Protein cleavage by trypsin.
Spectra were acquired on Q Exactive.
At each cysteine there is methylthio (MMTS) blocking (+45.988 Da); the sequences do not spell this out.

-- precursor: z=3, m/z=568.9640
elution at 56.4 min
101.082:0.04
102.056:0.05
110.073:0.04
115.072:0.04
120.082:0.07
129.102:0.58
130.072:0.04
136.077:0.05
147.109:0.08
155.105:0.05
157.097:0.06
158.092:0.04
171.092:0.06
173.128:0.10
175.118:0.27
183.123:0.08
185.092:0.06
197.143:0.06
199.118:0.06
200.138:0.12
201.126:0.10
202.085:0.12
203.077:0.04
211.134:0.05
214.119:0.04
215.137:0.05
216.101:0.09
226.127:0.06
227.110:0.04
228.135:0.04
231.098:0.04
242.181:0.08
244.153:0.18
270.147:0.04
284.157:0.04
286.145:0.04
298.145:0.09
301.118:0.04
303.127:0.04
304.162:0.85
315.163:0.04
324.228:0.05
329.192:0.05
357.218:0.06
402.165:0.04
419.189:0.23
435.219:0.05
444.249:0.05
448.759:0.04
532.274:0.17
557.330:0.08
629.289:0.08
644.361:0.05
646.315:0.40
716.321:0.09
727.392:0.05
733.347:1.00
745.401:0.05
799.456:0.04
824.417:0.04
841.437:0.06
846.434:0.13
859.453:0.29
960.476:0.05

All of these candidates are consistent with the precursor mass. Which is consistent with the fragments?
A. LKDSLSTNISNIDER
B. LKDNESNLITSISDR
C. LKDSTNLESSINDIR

A, peptide LKDSLSTNISNIDER. Matched b and y ions stand at 13 for A, 2 for B and 3 for C.

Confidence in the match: 0.98
Assigned peaks: y6 = 733.347; y2 = 304.162; y5 = 646.315; b8 = 859.453; y1 = 175.118; y3 = 419.189; y4 = 532.274; y7 = 846.434; int(NI-CO) = 200.138; y6-NH3 = 716.321; y5-NH3 = 629.289; b5 = 557.330; b8-H2O = 841.437; b3 = 357.218; b4 = 444.249; b6 = 644.361; y8 = 960.476; immonium E = 102.056; b7-H2O = 727.392; int(NI) = 228.135; y3-NH3 = 402.165; y1-NH3 = 158.092